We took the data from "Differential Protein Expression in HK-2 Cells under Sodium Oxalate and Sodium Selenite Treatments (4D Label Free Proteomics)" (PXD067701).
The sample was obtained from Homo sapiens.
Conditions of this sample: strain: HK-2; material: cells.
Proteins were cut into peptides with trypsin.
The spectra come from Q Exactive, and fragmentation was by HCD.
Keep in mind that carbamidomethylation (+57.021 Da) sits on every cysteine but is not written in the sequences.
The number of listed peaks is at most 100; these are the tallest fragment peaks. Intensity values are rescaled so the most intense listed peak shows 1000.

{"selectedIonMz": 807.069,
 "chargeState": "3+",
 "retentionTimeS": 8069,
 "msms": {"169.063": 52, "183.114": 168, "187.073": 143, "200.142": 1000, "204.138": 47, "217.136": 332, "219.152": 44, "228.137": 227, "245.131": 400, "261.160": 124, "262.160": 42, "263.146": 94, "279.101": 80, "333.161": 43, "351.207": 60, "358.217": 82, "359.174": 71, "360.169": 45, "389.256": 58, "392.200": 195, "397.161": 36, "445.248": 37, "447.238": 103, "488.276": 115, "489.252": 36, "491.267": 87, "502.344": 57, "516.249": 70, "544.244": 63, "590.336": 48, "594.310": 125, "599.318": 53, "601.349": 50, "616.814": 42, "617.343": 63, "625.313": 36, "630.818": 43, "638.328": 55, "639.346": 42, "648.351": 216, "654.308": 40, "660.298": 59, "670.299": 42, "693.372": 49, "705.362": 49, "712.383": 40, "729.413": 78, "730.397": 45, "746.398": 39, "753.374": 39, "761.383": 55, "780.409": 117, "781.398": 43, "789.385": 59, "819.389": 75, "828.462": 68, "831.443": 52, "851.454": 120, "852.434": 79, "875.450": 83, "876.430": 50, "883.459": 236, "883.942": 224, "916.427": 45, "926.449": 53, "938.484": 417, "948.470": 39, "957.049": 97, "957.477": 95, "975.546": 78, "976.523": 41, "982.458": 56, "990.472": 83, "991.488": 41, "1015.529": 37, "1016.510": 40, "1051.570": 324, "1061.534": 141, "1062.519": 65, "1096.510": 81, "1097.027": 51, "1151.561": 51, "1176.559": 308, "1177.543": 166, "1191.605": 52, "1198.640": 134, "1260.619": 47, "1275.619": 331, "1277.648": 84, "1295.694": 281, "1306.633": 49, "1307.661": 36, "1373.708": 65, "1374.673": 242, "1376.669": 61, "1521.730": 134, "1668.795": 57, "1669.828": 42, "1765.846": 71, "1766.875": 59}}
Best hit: NMLYVLYFDFWFQIFNMK (strong, 85%)
Modifications: none
Molecular formula: C121H163N23O26S2
Calculated monoisotopic mass: 2418.1581 Da
Explained intensity: 6%
Cleavages seen: 5 of 17
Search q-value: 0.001
Organism: Homo sapiens
Ion assignments:
ion	m/z
y3	392.200
y6	780.409
y9	1260.619
y9^2+	630.818
b3	359.174
b10	1306.633
y8-NH3	1096.510